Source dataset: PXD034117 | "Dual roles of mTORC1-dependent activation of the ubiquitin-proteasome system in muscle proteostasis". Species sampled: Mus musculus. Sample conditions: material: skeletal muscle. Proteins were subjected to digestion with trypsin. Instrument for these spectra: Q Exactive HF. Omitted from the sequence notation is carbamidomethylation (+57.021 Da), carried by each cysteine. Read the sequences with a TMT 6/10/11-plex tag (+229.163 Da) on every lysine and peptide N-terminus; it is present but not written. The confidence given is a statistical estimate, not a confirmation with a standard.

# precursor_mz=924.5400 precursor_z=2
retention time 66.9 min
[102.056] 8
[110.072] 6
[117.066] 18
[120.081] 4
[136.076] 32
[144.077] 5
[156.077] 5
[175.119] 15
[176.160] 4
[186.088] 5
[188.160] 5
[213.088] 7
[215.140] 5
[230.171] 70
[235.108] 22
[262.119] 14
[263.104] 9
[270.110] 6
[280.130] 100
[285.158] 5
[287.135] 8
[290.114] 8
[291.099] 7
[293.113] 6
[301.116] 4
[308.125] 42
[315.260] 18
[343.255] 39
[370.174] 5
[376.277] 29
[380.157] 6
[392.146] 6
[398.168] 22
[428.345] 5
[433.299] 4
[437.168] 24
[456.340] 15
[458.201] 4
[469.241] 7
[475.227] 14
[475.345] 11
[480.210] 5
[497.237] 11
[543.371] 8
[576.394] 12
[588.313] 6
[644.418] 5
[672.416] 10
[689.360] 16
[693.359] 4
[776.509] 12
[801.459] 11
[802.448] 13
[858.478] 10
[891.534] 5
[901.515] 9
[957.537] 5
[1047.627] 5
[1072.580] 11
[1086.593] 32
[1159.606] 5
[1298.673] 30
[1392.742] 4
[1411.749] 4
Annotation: 376.28 (y1 +K) | 475.35 (y2 +V) | 576.39 (y3 +T) | 776.51 (y5 +SL) | 891.53 (y6 +D) | 1047.63 (y8 +GV) | 1392.74 (y11 +SEE) | 343.26 (b1 +L) | 456.34 (b2 +I) | 543.37 (b3 +S) | 672.42 (b4 +E) | 801.46 (b5 +E) | 858.48 (b6 +G) | 1072.58 (b8 +VD) | 1159.61 (b9 +S) | 315.26 (a1) | 428.35 (a2) | 644.42 (a4) | 102.06 (immonium E) | 230.17 (intact tag)
Best candidate: LISEEGVDSLTVK
Match confidence: firm
Modifications: only the fixed ones | Molecular formula: C76[13C]8H144N16[15N]2O27 | Calculated mass: 1847.0657 Da | Backbone bonds with an ion: 12 of 12 | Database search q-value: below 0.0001 | From protein: Mitochondrial proton/calcium exchanger protein (Letm1, Q9Z2I0) | Residues: 360-372 | Organism: Mus musculus | Precursor neutral mass: 1847.065 Da | Order not shown by the fragments: none